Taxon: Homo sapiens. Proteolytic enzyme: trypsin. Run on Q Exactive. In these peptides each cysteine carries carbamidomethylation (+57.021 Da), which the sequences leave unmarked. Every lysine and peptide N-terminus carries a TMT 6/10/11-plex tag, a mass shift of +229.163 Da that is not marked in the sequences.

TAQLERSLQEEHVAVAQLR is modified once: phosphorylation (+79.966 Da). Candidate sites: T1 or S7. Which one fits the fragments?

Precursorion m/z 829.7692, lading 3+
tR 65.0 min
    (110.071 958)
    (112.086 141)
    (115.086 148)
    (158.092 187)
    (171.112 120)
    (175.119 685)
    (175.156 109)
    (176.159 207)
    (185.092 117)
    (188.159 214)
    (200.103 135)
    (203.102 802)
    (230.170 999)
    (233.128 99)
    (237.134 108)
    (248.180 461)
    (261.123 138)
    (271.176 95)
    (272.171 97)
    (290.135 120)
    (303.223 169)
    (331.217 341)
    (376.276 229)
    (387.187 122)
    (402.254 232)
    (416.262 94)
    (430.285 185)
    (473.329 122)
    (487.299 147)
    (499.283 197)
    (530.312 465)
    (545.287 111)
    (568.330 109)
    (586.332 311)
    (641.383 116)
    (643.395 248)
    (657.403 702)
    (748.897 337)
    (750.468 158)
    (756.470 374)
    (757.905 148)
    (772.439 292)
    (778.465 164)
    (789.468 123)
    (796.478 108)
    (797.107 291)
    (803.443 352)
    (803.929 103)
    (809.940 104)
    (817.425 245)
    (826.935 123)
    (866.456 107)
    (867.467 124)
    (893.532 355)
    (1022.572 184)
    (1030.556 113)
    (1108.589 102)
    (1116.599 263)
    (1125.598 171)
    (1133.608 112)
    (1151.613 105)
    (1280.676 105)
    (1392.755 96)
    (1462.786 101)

It is S7, and not T1, that fits b1 at 331.217, b3 at 530.312 and b5 at 772.439. The peptide is TAQLERS(+79.97)LQEEHVAVAQLR, with the modification on S7.

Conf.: very high
Fragment annotation: H immonium = 110.071, R-NH3 immonium = 112.086, y1-NH3 = 158.092, internal VA = 171.112, y1 = 175.119, internal AQ = 200.103, cleaved tag = 230.170, internal HV = 237.134, y2-NH3 = 271.176, a1 = 303.223, b1 = 331.217, b2 = 402.254, y3 = 416.262, y4 = 487.299, b7-H3PO4++ = 499.283, b3 = 530.312, b4 = 643.395, y6 = 657.403, b11-H3PO4++ = 748.897, y7 = 756.470, b5 = 772.439, precursor-H3PO4+++ = 797.107, b12-H3PO4++ = 817.425, y8 = 893.532, y9 = 1022.572, y10-H2O = 1133.608, y10 = 1151.613, y12 = 1392.755